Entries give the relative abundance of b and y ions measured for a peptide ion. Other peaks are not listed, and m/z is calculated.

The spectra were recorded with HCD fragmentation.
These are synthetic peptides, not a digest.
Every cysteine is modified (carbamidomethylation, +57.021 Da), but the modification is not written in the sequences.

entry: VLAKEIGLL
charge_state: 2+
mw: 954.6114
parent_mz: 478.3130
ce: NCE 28
mz: [132.102, 213.160, 245.186, 284.197, 302.207, 356.224, 412.292, 412.766, 415.292, 428.779, 541.334, 544.334, 654.419, 672.429, 711.440, 743.466, 824.524, 856.550]
RelativeIntensity: [480, 290, 80, 30, 20, 30, 20, 10, 20, 20, 160, 10, 80, 90, 570, 1000, 480, 230]
ion: ["y1+", "b2+", "y2+", "b3+", "y3+", "b7++", "b4+", "b8++", "y4+", "y8++", "b5+", "y5+", "b6+", "y6+", "b7+", "y7+", "b8+", "y8+"]

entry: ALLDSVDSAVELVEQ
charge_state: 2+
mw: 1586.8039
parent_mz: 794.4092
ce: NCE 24
mz: [147.076, 185.128, 276.119, 298.213, 375.187, 413.239, 488.271, 500.271, 599.340, 617.314, 714.367, 716.383, 787.420, 801.399, 872.436, 874.452, 971.504, 989.479, 1100.547, 1213.631, 1312.699, 1441.742]
RelativeIntensity: [878, 108, 1000, 68, 311, 95, 189, 68, 122, 257, 203, 122, 41, 95, 189, 27, 257, 41, 419, 432, 297, 122]
ion: ["y1+", "b2+", "y2+", "b3+", "y3+", "b4+", "y4+", "b5+", "b6+", "y5+", "b7+", "y6+", "y7+", "b8+", "b9+", "y8+", "b10+", "y9+", "b11+", "b12+", "b13+", "b14+"]

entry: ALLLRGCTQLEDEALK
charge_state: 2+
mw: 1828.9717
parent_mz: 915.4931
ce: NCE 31
mz: [147.113, 260.197, 331.234, 460.277, 685.858, 750.380, 785.898, 1013.556, 1126.640, 1255.683, 1370.710, 1499.752, 1570.789, 1683.873]
RelativeIntensity: [1000, 1000, 1000, 1000, 1000, 1000, 500, 1000, 1000, 1000, 1000, 1000, 1000, 500]
ion: ["y1+", "y2+", "y3+", "y4+", "b12++", "b13++", "b14++", "b9+", "b10+", "b11+", "b12+", "b13+", "b14+", "b15+"]

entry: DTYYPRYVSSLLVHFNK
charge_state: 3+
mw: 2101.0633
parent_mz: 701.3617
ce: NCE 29
mz: [147.113, 217.082, 261.156, 273.145, 322.679, 379.221, 380.145, 408.224, 435.763, 479.279, 480.217, 522.795, 529.751, 543.209, 545.283, 644.352, 673.325, 731.912, 757.436, 779.401, 780.438, 796.362, 847.930, 861.970, 870.520, 921.465, 943.502, 957.552, 959.426, 978.486, 1044.584, 1058.494, 1143.652, 1145.526, 1232.558, 1345.642, 1458.726, 1557.795]
RelativeIntensity: [89, 266, 114, 63, 63, 101, 190, 240, 38, 63, 25, 51, 25, 51, 418, 392, 38, 51, 354, 13, 1000, 38, 51, 620, 76, 38, 722, 76, 89, 38, 152, 89, 13, 38, 152, 127, 38, 38]
ion: ["y1+", "b2+", "y2+", "y4++", "y5++", "y6++", "b3+", "y3+", "y7++", "y8++", "b7++", "y9++", "b8++", "b4+", "y4+", "y5+", "b11++", "y12++", "y6+", "b13++", "y13++", "b6+", "b14++", "y14++", "y7+", "b15++", "y15++", "y8+", "b7+", "b16++", "y9+", "b8+", "y10+", "b9+", "b10+", "b11+", "b12+", "b13+"]

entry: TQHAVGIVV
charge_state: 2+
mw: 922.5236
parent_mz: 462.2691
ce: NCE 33
mz: [118.086, 217.155, 230.114, 354.195, 367.172, 438.210, 537.278, 594.299, 707.383, 806.452]
RelativeIntensity: [490, 410, 30, 20, 360, 430, 350, 1000, 780, 80]
ion: ["y1+", "y2+", "b2+", "b7++", "b3+", "b4+", "b5+", "b6+", "b7+", "b8+"]